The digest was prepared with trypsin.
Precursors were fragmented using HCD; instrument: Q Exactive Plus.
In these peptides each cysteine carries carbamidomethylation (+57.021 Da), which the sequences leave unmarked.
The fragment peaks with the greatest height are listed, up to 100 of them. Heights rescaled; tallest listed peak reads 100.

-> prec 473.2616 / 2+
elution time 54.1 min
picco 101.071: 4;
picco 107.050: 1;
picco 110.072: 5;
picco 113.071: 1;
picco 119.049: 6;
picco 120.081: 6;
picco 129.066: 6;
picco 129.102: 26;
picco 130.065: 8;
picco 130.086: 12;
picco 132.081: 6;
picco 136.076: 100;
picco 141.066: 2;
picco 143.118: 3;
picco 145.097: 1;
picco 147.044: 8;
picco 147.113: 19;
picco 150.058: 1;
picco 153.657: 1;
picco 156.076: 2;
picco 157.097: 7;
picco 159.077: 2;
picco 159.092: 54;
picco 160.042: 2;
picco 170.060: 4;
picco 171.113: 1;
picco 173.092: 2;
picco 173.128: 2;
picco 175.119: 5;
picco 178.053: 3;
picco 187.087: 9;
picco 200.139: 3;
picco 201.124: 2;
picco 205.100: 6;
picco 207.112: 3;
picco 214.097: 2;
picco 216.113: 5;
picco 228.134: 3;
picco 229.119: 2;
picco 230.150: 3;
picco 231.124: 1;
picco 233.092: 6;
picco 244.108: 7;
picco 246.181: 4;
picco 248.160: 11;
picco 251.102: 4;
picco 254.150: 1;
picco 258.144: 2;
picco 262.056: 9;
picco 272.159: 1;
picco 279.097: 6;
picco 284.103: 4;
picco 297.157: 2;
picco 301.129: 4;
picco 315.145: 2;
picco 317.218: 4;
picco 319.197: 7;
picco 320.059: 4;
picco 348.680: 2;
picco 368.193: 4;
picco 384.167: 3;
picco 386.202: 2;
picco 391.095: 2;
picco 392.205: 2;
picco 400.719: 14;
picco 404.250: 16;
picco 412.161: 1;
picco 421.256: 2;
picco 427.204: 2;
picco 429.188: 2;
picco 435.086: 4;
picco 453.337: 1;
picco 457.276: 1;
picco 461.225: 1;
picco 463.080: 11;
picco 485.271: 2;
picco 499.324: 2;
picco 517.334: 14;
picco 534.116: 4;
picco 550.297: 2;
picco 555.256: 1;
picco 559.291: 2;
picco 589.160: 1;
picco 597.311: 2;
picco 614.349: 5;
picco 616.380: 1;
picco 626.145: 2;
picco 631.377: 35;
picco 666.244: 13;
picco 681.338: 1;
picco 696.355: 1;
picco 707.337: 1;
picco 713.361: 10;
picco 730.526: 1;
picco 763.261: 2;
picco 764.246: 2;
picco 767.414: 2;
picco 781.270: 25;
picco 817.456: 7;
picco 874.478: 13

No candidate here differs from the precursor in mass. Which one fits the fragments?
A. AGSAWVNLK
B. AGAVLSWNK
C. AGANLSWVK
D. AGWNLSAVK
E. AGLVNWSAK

Select D (AGWNLSAVK).

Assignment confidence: 0.99
Fragment matches:
147.113 y1
246.181 y2
317.218 y3
404.250 y4
517.334 y5
631.377 y6
817.456 y7
874.478 y8
129.066 b2
315.145 b3
429.188 b4
129.102 y1-H2O
130.086 y1-NH3
499.324 y5-H2O
614.349 y6-NH3
400.719 y7-NH3^2
412.161 b4-NH3
101.071 a2
254.150 internal-LSA-H2O
258.144 internal-SAV
272.159 internal-LSA
386.202 internal-NLSA
159.092 Imm-W